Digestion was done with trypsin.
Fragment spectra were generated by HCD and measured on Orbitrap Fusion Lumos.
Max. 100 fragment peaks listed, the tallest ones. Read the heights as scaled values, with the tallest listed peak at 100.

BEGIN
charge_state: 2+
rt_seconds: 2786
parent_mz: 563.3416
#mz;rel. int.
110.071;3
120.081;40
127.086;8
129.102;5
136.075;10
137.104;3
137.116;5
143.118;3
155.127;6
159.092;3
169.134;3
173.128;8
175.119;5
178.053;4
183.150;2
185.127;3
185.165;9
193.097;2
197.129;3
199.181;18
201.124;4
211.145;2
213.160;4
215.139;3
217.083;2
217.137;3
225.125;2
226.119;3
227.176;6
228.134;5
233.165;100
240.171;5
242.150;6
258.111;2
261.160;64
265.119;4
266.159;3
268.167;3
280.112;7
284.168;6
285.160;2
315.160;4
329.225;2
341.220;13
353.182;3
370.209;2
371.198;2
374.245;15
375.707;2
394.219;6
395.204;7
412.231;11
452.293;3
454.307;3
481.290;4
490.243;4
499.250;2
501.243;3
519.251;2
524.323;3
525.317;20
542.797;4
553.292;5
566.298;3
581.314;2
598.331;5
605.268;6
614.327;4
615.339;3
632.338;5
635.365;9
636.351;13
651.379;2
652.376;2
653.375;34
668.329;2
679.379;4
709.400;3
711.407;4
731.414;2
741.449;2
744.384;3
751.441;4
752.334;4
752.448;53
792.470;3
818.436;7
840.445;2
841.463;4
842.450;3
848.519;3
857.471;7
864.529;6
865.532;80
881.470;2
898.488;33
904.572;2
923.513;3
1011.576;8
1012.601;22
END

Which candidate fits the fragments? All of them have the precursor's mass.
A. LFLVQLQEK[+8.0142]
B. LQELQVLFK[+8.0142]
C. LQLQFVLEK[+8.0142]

A, which is LFLVQLQEK[+8.0142].

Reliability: 99%
Labelled peaks: 155.127 -> y1; 284.168 -> y2; 412.231 -> y3; 525.317 -> y4; 653.375 -> y5; 752.448 -> y6; 865.532 -> y7; 1012.601 -> y8; 261.160 -> b2; 374.245 -> b3; 137.116 -> y1-H2O; 266.159 -> y2-H2O; 394.219 -> y3-H2O; 395.204 -> y3-NH3; 635.365 -> y5-H2O; 636.351 -> y5-NH3; 848.519 -> y7-NH3; 233.165 -> a2; 185.165 -> internal-LV-CO; 213.160 -> internal-LV; 228.134 -> internal-VQ; 242.150 -> internal-QL; 258.111 -> internal-QE; 341.220 -> internal-LVQ; 370.209 -> internal-QLQ; 454.307 -> internal-LVQL; 120.081 -> immonium F